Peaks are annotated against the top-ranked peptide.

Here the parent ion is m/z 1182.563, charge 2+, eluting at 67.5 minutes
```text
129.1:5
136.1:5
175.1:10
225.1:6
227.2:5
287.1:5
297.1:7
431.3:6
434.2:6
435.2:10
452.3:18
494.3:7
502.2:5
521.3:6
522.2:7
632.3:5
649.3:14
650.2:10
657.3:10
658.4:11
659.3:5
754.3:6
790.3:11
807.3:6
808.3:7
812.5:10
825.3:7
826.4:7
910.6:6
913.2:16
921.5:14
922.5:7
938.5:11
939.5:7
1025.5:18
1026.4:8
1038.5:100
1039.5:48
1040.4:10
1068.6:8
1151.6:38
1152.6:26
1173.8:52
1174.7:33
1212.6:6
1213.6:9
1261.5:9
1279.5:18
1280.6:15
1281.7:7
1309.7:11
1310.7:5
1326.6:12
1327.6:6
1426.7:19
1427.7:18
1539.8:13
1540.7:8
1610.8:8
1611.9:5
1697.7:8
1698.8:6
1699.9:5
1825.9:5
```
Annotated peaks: y1 175.1 | y4 431.3 | y7 812.5 | y9 1038.5 | y10 1151.6 | y11 1279.5 | y12 1426.7 | y13 1539.8 | y14 1610.8 | y16 1825.9 | y18²⁺ 1025.5 | b3 452.3 | b6 754.3 | b7 825.3 | b8 938.5 | b10 1213.6 | b11 1326.6 | y6-NH3 632.3 | b2-H2O 297.1 | b3-H2O 434.2 | b3-NH3 435.2 | b4-H2O 521.3 | b4-NH3 522.2 | b7-H2O 807.3 | b7-NH3 808.3 | b8-NH3 921.5 | b9-NH3 1068.6 | b11-NH3 1309.7 | a2 287.1 | a8 910.6 | y6 or b5-H2O 649.3 | y15 or b14-H2O 1697.7 | precursor-H2O²⁺ 1173.8 | imm. Y 136.1 | b8-NH3 iso1 922.5 | b8 iso1 939.5 | y9 iso1 1039.5 | y10 iso1 1152.6 | y11 iso1 1280.6 | b11-NH3 iso1 1310.7 | b11 iso1 1327.6 | y12 iso1 1427.7 | y13 iso1 1540.7 | y14 iso1 1611.9
Shortlist: {"QWHSQSALFQIPEYSMGQAR": "99%"}
Theoretical neutral mass: 2363.1117 Da; Share of listed intensity explained: 78%; Order not shown by the fragments: Q1-W2, Q5-S6, P12-E13, Y14-M16, G17-A19

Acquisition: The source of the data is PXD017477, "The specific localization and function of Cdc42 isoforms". The specimen is from Homo sapiens. The sample: strain: HEK; material: cell lysate; extract: GFP-Trap immunoprecipitation, on-bead trypsin/LysC digest; time: 2 days after transfection. Enzyme: trypsin. Which instrument and fragmentation? Orbitrap Fusion and HCD. Fragment tolerance: 0.5 m/z.